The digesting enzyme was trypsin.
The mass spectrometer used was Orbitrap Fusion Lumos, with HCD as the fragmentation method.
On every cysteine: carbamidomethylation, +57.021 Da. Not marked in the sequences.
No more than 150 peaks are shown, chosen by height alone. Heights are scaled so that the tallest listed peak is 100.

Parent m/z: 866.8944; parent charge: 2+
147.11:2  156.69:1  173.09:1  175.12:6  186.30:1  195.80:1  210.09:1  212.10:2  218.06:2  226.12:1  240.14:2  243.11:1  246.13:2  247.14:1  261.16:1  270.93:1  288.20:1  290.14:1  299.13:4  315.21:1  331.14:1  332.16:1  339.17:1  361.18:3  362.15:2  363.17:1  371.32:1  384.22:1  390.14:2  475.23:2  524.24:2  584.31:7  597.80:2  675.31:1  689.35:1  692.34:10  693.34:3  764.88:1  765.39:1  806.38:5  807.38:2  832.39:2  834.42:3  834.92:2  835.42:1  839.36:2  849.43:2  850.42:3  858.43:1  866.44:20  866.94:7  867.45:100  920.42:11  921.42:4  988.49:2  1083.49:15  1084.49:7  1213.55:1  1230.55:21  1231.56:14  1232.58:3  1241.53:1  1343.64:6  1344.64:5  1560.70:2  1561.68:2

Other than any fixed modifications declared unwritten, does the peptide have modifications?
No, there is none to report.

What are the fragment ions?
* 175.12 = y1 +R
* 290.14 = y2 +D
* 361.18 = y3 +A
* 524.24 = y4 +Y
* 692.34 = y6 +PA
* 806.38 = y7 +N
* 920.42 = y8 +N
* 1083.49 = y9 +Y
* 1230.55 = y10 +F
* 1343.64 = y11 +I
* 1560.70 = y13 +GC
* 173.09 = b2 +AT
* 390.14 = b4 +GC
* 675.31 = y6-NH3
* 212.10 = b3-H2O
* 362.15 = a4
* 218.06 = internal GC
* 331.14 = internal GCI
* 332.16 = internal PAY
* 693.34 = y6 isotope
* 807.38 = y7 isotope
* 921.42 = y8 isotope
* 1084.49 = y9 isotope
* 1231.56 = y10 isotope
* 1344.64 = y11 isotope

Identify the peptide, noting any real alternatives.
1. ATGCIFYNNPAYADR | very high, 99%

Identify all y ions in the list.
y1, y2, y3, y4, y6, y7, y8, y9, y10, y11 and y13.

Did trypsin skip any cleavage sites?
The peptide contains none.

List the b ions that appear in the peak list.
b2 and b4.

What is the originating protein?
Isoform 2 of Protein GUCD1 (GUCD1, Q96NT3-2), residues 196 to 210; the same sequence is also encoded elsewhere (other genes: 1).